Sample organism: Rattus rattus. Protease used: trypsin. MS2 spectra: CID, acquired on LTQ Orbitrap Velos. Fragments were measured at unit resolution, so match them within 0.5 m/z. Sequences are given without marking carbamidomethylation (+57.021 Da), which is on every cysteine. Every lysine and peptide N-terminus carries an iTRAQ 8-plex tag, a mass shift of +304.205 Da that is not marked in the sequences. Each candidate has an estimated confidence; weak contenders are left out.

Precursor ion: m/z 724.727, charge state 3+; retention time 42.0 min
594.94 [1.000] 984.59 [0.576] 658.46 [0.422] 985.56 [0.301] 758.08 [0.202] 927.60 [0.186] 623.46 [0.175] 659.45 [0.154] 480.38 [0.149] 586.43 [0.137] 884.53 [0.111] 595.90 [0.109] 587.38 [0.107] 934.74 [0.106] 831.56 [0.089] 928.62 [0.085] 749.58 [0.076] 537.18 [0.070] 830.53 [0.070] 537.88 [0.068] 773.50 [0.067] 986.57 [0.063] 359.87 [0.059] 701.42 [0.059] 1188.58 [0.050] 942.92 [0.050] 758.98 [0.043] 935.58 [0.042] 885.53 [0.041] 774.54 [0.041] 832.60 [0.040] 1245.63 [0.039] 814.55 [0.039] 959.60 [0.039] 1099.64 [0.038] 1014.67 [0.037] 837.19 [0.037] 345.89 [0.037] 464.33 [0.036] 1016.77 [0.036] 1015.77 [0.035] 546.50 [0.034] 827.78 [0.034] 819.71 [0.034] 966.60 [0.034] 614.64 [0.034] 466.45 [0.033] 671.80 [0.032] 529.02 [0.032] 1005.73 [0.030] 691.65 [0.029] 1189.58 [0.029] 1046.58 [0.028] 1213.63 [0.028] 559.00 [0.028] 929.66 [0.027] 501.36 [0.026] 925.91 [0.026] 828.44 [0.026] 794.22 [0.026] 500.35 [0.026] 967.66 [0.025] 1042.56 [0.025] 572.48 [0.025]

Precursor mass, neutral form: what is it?
It comes to 2171.159 Da, via (m/z − 1.00728) × 3.

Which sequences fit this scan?
1. GRAELQNDGPGDASLVLR, probability 0.99

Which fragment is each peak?
* 587.38 = y5+
* 658.46 = y6+
* 773.50 = y7+
* 830.53 = y8+
* 927.60 = y9+
* 464.33 = y9++
* 984.59 = y10+
* 1099.64 = y11+
* 1213.63 = y12+
* 831.56 = b5+
* 959.60 = b6+
* 480.38 = b6++
* 1188.58 = b8+
* 594.94 = b8++
* 1245.63 = b9+
* 623.46 = b9++
* 758.08 = b12++
* 966.60 = y10-H2O+
* 501.36 = b2-NH3+
* 701.42 = b4-NH3+
* 814.55 = b5-NH3+
* 884.53 = b15-H2O++
* 659.45 = y6+ isotope
* 774.54 = y7+ isotope
* 832.60 = b5+ isotope
* 928.62 = y9+ isotope
* 967.66 = y10-H2O+ isotope
* 985.56 = y10+ isotope
* 1189.58 = b8+ isotope

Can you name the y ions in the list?
y5, y6, y7, y8, y9, y10, y11 and y12.